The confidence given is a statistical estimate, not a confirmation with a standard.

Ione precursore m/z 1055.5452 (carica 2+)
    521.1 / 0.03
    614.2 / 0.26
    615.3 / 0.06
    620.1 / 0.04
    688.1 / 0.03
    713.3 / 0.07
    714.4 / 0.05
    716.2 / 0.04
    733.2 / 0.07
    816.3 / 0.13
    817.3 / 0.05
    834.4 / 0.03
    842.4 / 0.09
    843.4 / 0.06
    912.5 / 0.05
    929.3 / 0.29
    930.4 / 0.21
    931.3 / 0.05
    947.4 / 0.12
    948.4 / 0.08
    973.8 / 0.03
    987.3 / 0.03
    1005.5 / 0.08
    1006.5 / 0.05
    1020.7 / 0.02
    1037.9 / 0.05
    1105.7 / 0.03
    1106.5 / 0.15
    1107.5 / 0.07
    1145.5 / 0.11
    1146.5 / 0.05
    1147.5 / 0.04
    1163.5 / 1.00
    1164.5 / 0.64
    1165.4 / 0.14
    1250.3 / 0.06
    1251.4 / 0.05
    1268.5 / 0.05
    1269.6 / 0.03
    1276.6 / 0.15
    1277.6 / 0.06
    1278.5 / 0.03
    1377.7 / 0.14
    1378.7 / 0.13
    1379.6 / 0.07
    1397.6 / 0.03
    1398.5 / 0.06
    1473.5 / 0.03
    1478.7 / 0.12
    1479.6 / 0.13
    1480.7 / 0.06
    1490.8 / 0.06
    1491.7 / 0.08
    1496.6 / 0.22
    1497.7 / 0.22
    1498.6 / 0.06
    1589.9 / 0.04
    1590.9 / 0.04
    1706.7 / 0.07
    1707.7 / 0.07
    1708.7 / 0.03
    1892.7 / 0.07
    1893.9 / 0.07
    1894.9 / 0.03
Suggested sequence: GGQYDVLTIGTYEVPIWAK - 99%
PTMs: none; Molecular formula: C99H148N22O29; Theoretical neutral mass: 2109.0783 Da; Error: -1.1 ppm; Intensity explained: 80%; Residues the ladder does not order: G1-D5, P15-I16, A18-K19
Ion assignments: 614.2 -> y5+; 713.3 -> y6+ +V; 842.4 -> y7+ +E; 1005.5 -> y8+ +Y; 1106.5 -> y9+ +T; 1163.5 -> y10+ +G; 1276.6 -> y11+ +I; 1377.7 -> y12+ +T; 1490.8 -> y13+ +L; 1589.9 -> y14+ +V; 521.1 -> b5+; 620.1 -> b6+ +V; 733.2 -> b7+ +L; 834.4 -> b8+ +T; 947.4 -> b9+ +I; 1268.5 -> b12+ +GTY; 1397.6 -> b13+ +E; 1496.6 -> b14+ +V; 1706.7 -> b16+ +PI; 1892.7 -> b17+ +W; 1145.5 -> y10-H2O+; 716.2 -> b7-NH3+; 816.3 -> b8-H2O+; 929.3 -> b9-H2O+; 1478.7 -> b14-H2O+; 1479.6 -> b14-NH3+; 615.3 -> y5+ 13C; 843.4 -> y7+ 13C; 948.4 -> b9+ 13C; 1006.5 -> y8+ 13C; 1107.5 -> y9+ 13C; 1164.5 -> y10+ 13C; 1269.6 -> b12+ 13C; 1277.6 -> y11+ 13C; 1378.7 -> y12+ 13C; 1480.7 -> b14-NH3+ 13C; 1497.7 -> b14+ 13C; 1590.9 -> y14+ 13C; 1707.7 -> b16+ 13C; 1893.9 -> b17+ 13C

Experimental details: The sample was obtained from Rhizobium cf. leguminosarum. Sample details: material: whole cell lysate; treatment: sulfoquinovose. Enzyme: trypsin. Fragmentation by CID; spectra measured on LTQ Orbitrap Elite. Fragments were measured at unit resolution, so match them within 0.5 m/z.